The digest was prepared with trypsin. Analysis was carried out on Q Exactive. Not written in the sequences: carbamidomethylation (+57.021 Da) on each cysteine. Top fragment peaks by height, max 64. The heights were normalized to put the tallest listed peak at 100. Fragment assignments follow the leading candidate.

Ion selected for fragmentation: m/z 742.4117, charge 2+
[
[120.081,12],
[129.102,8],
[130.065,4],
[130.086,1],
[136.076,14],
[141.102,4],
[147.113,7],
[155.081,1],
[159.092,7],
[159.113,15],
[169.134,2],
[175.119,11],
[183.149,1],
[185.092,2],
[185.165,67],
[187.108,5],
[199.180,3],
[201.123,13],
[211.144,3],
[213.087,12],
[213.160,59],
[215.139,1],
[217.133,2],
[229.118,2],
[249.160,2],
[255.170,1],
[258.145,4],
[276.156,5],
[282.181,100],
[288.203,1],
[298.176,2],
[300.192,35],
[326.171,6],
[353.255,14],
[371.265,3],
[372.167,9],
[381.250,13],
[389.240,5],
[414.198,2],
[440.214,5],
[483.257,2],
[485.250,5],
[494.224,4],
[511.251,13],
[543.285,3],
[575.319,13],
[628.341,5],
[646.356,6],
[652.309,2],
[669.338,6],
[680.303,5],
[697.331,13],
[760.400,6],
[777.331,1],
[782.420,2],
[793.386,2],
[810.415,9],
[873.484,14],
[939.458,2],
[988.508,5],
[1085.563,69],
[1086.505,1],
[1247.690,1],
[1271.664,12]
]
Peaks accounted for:
147.113: y1
276.156: y2
389.240: y3
575.319: y4
646.356: y5
760.400: y6
873.484: y7
988.508: y8
1085.563: y9
543.285: y9(2+)
1271.664: y11
213.160: b2
300.192: b3
129.102: y1-H2O
130.086: y1-NH3
258.145: y2-H2O
628.341: y5-H2O
282.181: b3-H2O
381.250: b4-H2O
185.165: a2
159.113: SV-CO internal
185.092: PD-CO internal
187.108: SV internal
201.123: LS internal
213.087: PD internal
229.118: DI internal
326.171: PDI internal
372.167: NAW internal
414.198: DINA internal
440.214: PDIN internal
485.250: INAW internal
511.251: PDINA internal
697.331: PDINAW internal
159.092: imm. W
Candidate sequences:
  VLSVPDINAWIEK, 99%
PTMs: none
Calculated monoisotopic mass: 1482.8082 Da
Error: +0.4 ppm
Backbone bonds with an ion: 11 of 12
Precursor neutral mass: 1482.809 Da
Order not fixed by the main ion series: V1-L2